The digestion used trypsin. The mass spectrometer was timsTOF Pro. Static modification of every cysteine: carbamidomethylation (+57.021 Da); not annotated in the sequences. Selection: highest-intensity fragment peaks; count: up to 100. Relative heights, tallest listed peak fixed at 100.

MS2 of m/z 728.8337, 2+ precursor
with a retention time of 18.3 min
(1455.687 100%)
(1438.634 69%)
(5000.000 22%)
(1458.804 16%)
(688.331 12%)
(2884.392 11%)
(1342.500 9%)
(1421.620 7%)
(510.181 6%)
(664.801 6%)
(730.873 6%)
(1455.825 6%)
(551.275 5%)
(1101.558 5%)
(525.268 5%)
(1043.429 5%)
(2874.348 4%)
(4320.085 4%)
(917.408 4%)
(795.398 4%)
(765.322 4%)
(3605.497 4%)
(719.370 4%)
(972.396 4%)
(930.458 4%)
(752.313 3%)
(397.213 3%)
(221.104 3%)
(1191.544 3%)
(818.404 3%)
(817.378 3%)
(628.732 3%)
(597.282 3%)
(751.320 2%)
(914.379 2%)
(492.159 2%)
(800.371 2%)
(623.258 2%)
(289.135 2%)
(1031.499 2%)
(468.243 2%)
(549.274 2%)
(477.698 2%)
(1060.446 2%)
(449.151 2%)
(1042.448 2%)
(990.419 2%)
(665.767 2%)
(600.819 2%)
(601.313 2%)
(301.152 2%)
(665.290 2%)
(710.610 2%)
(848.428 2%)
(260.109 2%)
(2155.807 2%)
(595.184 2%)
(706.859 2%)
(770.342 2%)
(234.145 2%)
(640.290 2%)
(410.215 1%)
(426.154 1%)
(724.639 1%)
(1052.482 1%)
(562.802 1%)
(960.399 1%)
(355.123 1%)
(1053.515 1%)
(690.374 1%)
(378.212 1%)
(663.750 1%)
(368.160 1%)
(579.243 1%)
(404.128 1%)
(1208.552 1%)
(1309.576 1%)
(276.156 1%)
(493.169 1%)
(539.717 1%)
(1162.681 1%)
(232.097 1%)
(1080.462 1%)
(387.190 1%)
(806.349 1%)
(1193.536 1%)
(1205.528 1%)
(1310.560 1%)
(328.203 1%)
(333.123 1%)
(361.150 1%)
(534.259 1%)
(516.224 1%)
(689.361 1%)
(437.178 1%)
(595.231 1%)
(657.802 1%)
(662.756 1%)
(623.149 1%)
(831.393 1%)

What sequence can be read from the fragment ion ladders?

At charge 2+, a precursor m/z of 728.8337 gives a neutral mass of 1455.653 Da.

The y-ion series, read from the C-terminus, with a start of 19.018 (water plus a proton):
y2 234.145: +215.127 = a gap consistent with K + S
y3 397.213: +163.068 = Y
y4 468.243: +71.030 = A
y5 525.268: +57.025 = G
y6 688.331: +163.063 = Y
y7 817.378: +129.047 = E
y8 930.458: +113.080 = L/I
y9 1031.499: +101.041 = T
y10 1191.544: +160.045 = C(+57.02)
Last y -> MH+ (whole peptide): 265.12 = a gap consistent with H + Q

b-ion ladder, read starting at the N-terminus, from a single proton (1.007):
b ion 426.154: +425.147 = an unassigned stretch
b ion 640.290: +214.136 = a gap consistent with L/I + T
b ion 1060.446: +420.156 = an unassigned stretch
b ion 1310.560: +250.114 = a gap consistent with S + Y
Beyond the last b ion, up to the whole peptide (MH+, less water): 128.09 = K

Given the precursor mass, the b ion at 1310.560 and the y ion at 234.145 break bonds that are 87.04 apart: S

Putting the steps together: [gap 265.12]CTLEYGAYSK. This is not a full sequence. Mass does not tell L from I, so L stands for either.

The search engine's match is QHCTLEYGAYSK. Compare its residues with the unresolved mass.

QH accounts for the 265.12 gap (calc. 265.117).
Calculated mass 1455.645 Da; observed 1455.653 Da.

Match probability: 99%
Fragment assignments: [(234.145, "y2"), (397.213, "y3"), (426.154, "b3"), (468.243, "y4"), (510.181, "b4-NH3"), (525.268, "y5"), (623.258, "b5-NH3"), (640.290, "b5"), (664.801, "y11++"), (688.331, "y6"), (751.320, "b6-H2O"), (752.313, "b6-NH3"), (817.378, "y7"), (914.379, "b7-H2O"), (930.458, "y8"), (972.396, "b8-NH3"), (1031.499, "y9"), (1042.448, "b9-H2O"), (1043.429, "b9-NH3"), (1060.446, "b9"), (1191.544, "y10"), (1205.528, "b10-H2O"), (1310.560, "b11")]